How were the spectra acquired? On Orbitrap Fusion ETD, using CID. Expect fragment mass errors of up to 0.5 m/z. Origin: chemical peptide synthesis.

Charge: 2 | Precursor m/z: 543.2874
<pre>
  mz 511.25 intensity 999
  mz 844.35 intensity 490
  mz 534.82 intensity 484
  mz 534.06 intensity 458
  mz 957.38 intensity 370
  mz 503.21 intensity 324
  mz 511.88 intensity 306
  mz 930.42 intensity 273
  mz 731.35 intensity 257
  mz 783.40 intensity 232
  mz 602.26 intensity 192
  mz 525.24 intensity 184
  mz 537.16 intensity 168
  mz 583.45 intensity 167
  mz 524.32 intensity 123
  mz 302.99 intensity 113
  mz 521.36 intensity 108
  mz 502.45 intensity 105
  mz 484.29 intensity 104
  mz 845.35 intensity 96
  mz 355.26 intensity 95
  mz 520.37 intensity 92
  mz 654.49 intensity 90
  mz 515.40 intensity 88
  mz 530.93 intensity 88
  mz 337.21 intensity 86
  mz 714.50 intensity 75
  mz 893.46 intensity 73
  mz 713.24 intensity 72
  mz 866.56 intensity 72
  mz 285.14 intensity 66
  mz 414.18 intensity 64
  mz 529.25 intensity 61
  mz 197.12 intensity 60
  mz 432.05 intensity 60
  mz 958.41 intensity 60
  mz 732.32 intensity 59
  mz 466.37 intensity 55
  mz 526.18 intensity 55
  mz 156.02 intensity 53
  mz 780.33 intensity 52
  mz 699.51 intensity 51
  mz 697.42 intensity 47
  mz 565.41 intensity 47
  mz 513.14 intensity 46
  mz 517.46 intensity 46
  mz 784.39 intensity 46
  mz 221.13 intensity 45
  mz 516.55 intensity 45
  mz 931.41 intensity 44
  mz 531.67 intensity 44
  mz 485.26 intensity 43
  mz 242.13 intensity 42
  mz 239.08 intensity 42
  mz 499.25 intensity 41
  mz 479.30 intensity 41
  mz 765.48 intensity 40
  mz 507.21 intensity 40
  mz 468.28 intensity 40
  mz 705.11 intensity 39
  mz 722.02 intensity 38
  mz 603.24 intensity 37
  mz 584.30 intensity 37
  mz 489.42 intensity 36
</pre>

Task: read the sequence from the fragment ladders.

Charge 2+ and m/z 543.2874 put the neutral mass of the precursor at 1084.560 Da.

Beginning at water plus a proton (19.018), read the y ions from the C-terminus:
y1 156.02: +137.00 = H
y2 302.99: +146.97 = maybe F, or M(+15.99)
y3 432.05: +129.06 = E
y4 503.21: +71.16 = A
y5 602.26: +99.05 = V
y6 731.35: +129.09 = E
y7 844.35: +113.00 = L/I
y8 957.38: +113.03 = L/I
Intact peptide (MH+) less the final y ion: 128.19 = K/Q

Beginning at a proton (1.007), read the b ions from the N-terminus:
b2 242.13: +241.12 = possibly K/Q + L/I
b3 355.26: +113.13 = L/I
b4 484.29: +129.03 = E
b5 583.45: +99.16 = V
b6 654.49: +71.04 = A
b7 783.40: +128.91 = E
b8 930.42: +147.02 = maybe F, or M(+15.99)
Taking water and the last b ion from MH+ leaves 137.14 = H

Reading, N- to C-terminus: (K/Q)LLEVAE[147.02 Da]H (unresolved stretches are given as masses). Read L as L or I.

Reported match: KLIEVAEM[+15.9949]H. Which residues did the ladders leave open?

Gap 147.02 -> M[+15.9949] (147.035)
Calculated mass 1084.559 Da; observed 1084.560 Da.

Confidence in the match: 0.99
Fragment assignments:
156.02 → y1
302.99 → y2
432.05 → y3
503.21 → y4
602.26 → y5
731.35 → y6
844.35 → y7
957.38 → y8
479.30 → y8(2+)
242.13 → b2
355.26 → b3
484.29 → b4
583.45 → b5
654.49 → b6
783.40 → b7
930.42 → b8
285.14 → y2-18
713.24 → y6-18
337.21 → b3-18
466.37 → b4-18
565.41 → b5-18
765.48 → b7-18
534.06 → precursor-18(2+)
603.24 → y5 13C
732.32 → y6 13C
784.39 → b7 13C
845.35 → y7 13C
931.41 → b8 13C
958.41 → y8 13C